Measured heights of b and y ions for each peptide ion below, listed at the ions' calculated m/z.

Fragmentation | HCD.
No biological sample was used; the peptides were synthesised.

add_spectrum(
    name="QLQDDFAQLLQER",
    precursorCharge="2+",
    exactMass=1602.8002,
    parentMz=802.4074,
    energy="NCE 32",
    mz=[175.119,242.150,304.162,370.208,432.220,485.235,545.304,600.262,658.388,747.331,786.447,818.368,857.484,946.427,1004.552,1059.510,1119.579,1234.606,1362.665,1475.749],
    intensity=[290,366,253,141,556,26,644,19,665,15,724,46,999,15,768,11,559,888,796,60],
    ion=["y1","b2","y2","b3","y3","b4","y4","b5","y5","b6","y6","b7","y7","b8","y8","b9","y9","y10","y11","y12"]
)

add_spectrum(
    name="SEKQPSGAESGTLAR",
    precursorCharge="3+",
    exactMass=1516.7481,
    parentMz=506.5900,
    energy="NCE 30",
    mz=[173.092,175.119,217.082,230.648,246.156,359.240,393.193,457.714,460.288,501.230,517.309,570.288,604.341,657.320,672.326,733.384,785.379,804.421,861.442,948.474],
    intensity=[100,167,45,51,115,183,69,230,188,349,541,89,999,122,148,365,138,73,87,103],
    ion=["b3(2+)","y1","b2","y4(2+)","y2","y3","b8(2+)","b9(2+)","y4","b10(2+)","y5","b5","y6","b6","b14(2+)","y7","b8","y8","y9","y10"]
)

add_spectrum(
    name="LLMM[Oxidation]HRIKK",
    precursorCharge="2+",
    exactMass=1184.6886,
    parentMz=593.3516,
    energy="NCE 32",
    mz=[227.175,358.216,480.268,520.299,536.810,681.452,828.487],
    intensity=[832,525,999,871,647,616,575],
    ion=["b2","b3","y7(2+)","b8(2+)","y8(2+)","y5","y6"]
)

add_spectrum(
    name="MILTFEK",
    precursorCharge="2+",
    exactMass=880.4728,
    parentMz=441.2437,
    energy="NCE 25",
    mz=[147.113,245.132,276.155,319.181,358.216,375.723,423.224,459.264,524.271,637.356,750.440],
    intensity=[17,274,29,6,17,11,53,3,153,999,250],
    ion=["y1","b2","y2","y5(2+)","b3","y6(2+)","y3","b4","y4","y5","y6"]
)

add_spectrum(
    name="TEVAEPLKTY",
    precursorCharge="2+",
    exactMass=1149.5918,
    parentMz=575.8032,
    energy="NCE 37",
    mz=[182.081,231.098,283.129,311.184,330.166,401.203,411.224,524.308,530.246,621.361,750.403,821.440,920.509,969.525],
    intensity=[84,999,78,11,173,43,276,28,9,316,34,51,71,12],
    ion=["y1","b2","y2","y5(2+)","b3","b4","y3","y4","b5","y5","y6","y7","y8","b9"]
)

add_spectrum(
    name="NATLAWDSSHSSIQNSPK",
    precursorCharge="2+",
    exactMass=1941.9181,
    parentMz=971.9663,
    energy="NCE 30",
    mz=[186.087,244.166,287.135,331.198,400.219,445.241,471.256,573.299,657.336,736.842,772.360,772.362,773.415,828.902,860.447,879.426,914.945,997.506,1083.485,1084.538,1171.570,1286.597,1472.676,1543.714],
    intensity=[300,796,511,287,286,236,439,336,109,535,799,799,290,576,406,784,127,398,96,268,657,906,999,592],
    ion=["b2","y2","b3","y3","b4","y4","b5","y5","b6","y13(2+)","y14(2+)","b7","y7","y15(2+)","y8","y16(2+)","y17(2+)","y9","b10","y10","y11","y12","y13","y14"]
)

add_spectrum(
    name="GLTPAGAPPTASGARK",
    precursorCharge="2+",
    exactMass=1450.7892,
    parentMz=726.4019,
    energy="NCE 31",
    mz=[147.113,171.113,272.160,442.751,568.309,590.825,641.349,787.442,884.495,955.532,1012.553,1083.591,1180.643],
    intensity=[128,85,81,348,108,900,204,88,999,110,190,104,278],
    ion=["y1","b2","b3","y9(2+)","b7","y13(2+)","y14(2+)","y8","y9","y10","y11","y12","y13"]
)

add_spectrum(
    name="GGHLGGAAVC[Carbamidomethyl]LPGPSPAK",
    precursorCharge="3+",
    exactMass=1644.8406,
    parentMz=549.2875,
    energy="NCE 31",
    mz=[147.113,218.150,250.147,252.109,311.159,315.203,327.184,360.693,365.193,383.727,422.215,440.708,499.287,513.276,548.795,550.273,556.309,621.310,653.362,720.379,766.446,880.409,926.476,993.493],
    intensity=[62,10,15,21,33,96,324,54,41,21,17,38,81,10,279,92,103,271,999,238,91,179,76,64],
    ion=["y1","y2","y5(2+)","b3","b8(2+)","y3","y7(2+)","b9(2+)","b4","y8(2+)","b5","b10(2+)","y5","y10(2+)","y11(2+)","b7","y6","b8","y7","b9","y8","b10","y9","b11"]
)

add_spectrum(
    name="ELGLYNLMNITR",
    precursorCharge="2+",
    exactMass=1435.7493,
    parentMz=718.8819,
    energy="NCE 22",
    mz=[175.119,243.134,276.167,300.155,389.251,413.239,431.234,503.294,512.766,576.303,597.819,634.334,654.361,747.418,803.430,861.461,1024.524,1137.609,1161.597,1194.630],
    intensity=[69,134,272,226,125,237,34,293,92,129,192,518,90,281,58,783,999,94,52,403],
    ion=["y1","b2","y2","b3","y3","b4","y7(2+)","y4","y8(2+)","b5","y10(2+)","y5","y11(2+)","y6","b7","y7","y8","y9","b10","y10"]
)